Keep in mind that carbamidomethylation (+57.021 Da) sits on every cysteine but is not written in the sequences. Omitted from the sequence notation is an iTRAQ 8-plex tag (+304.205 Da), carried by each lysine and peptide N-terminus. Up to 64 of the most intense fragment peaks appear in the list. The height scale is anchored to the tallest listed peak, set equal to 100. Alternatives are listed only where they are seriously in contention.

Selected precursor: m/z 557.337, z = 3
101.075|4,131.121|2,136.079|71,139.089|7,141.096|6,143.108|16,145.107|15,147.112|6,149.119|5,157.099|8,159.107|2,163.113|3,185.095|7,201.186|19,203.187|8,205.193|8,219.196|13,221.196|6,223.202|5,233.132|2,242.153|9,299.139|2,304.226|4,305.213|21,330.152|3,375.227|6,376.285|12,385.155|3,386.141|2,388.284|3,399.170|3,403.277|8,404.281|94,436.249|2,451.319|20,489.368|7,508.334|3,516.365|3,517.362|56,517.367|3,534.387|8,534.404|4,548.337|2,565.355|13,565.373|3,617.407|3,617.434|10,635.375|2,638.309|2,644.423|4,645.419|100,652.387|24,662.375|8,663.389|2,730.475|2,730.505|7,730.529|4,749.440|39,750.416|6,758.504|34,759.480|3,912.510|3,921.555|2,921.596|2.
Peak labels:
ion	m/z
y1 +K	451.319
y2 +N	565.355
y3 +S	652.387
y4 +P	749.440
y4^2+	375.227
y5 +Y	912.510
b1 +V	404.281
b2 +L	517.367
b3 +Q	645.419
b4 +L	758.504
b5 +Y	921.555
y2-NH3	548.337
y3-NH3	635.375
a1	376.285
a2	489.368
a3	617.434
a4	730.505
Imm-Y	136.079
whole tag	305.213
Peptide matches:
1. VLQLYPSNK, probability 99%
Molecular formula: C63[13C]14H128N18[15N]2O20 | Species: Felis catus | Precursor neutral mass: 1668.989 Da | Order not shown by the fragments: none

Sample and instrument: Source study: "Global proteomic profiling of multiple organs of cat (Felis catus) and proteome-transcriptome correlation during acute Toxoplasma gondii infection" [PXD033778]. The origin of the sample is Felis catus. Sample conditions: time: 7 days post-infection. Enzymatic digestion was performed using trypsin. Spectrometer: TripleTOF 5600.